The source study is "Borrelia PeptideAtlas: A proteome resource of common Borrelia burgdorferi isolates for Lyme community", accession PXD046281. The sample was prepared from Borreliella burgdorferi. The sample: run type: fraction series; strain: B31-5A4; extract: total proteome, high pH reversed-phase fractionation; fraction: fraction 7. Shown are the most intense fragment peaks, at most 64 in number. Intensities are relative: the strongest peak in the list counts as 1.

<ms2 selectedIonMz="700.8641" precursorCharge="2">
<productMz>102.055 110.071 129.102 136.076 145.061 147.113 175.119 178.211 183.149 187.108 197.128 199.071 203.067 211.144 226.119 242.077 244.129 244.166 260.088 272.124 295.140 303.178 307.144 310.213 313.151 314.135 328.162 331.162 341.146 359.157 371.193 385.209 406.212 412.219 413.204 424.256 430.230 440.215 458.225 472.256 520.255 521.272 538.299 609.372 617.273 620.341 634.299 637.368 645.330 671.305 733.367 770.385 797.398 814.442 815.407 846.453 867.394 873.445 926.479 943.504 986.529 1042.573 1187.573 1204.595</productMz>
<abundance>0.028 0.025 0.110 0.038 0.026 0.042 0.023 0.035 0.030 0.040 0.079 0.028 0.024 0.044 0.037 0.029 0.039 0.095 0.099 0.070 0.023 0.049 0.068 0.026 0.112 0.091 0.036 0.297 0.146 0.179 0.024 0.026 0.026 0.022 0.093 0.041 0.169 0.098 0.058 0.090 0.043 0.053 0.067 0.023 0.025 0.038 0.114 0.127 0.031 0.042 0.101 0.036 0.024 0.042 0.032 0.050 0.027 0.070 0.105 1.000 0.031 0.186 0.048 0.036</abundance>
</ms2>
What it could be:
* SN(deam)GVVPLVNNVC(cam)K: 99%
PTMs: deamidation on N2 and carbamidomethylation on C12 | Molecular formula: C59H101N17O20S | Calculated monoisotopic mass: 1399.7130 Da | Precursor mass error: +0.5 ppm | Cleavages seen: 11 of 12 | Observed mass: 1399.714 Da | Residues the ladder does not order: S1-N2
Identified fragments:
mz,ion
943.50,y8
331.16,a4
1042.57,y9
359.16,b4
430.23,a5
341.15,b4-18
637.37,int(PLVNNV)
634.30,y5
129.10,y1-18
926.48,y8-17
733.37,y6
260.09,b3
440.22,b5-18
472.26,y8^2+
197.13,int(VP)
272.12,int(N(deam)GV)
307.14,y2
538.30,int(PLVNN)
458.23,b5
846.45,y7
211.14,int(PL)
520.26,y4
147.11,y1
424.26,int(PLVN)
328.16,int(VNN)
183.15,int(PL-28)
242.08,b3-18
406.21,y3
310.21,int(VPL)
617.27,y5-17
203.07,b2
371.19,int(N(deam)GVV)